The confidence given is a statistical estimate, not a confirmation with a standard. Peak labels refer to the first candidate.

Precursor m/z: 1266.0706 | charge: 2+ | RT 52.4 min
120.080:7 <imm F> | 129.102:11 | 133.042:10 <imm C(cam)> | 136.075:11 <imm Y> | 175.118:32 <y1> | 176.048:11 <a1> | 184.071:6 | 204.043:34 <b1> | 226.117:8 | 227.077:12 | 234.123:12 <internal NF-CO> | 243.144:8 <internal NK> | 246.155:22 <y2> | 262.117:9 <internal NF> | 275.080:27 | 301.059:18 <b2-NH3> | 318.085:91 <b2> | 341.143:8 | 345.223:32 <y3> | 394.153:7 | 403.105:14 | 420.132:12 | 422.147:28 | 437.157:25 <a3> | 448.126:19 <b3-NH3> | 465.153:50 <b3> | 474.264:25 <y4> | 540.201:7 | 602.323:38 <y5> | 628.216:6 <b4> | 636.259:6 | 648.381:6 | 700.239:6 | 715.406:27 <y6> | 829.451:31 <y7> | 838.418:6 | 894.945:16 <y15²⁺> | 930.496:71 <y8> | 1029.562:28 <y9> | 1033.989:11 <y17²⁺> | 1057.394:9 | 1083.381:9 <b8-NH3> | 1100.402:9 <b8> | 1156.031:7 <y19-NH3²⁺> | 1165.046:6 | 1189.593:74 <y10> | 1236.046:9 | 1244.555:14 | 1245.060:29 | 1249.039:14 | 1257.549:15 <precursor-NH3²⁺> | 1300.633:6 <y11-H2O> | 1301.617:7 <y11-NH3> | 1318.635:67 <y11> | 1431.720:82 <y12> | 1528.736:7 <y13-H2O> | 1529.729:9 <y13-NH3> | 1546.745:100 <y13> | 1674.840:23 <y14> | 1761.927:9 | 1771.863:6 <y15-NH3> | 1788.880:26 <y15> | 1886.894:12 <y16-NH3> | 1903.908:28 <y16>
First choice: [Carbamyl]-C[Carbamidomethyl]NFYDNKDLEC[Carbamidomethyl]VTNLQEVAR (almost certain, 99%)
PTMs: carbamylation on the N-terminus, carbamidomethylation on C1 and carbamidomethylation on C11
Calculated mass: 2530.1217 Da
Mass error: +2.0 ppm
Organism: Homo sapiens
Precursor neutral mass: 2530.127 Da

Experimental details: The sample was sourced from Homo sapiens. Sample conditions: clinical group: histologically normal; time: fetal; material: testis; extract: basic reversed-phase peptide fractionation; method: basic reversed-phase fractionation, LTQ Orbitrap Elite; fraction: 17. Digestion protease: trypsin. Precursor fragmentation: HCD.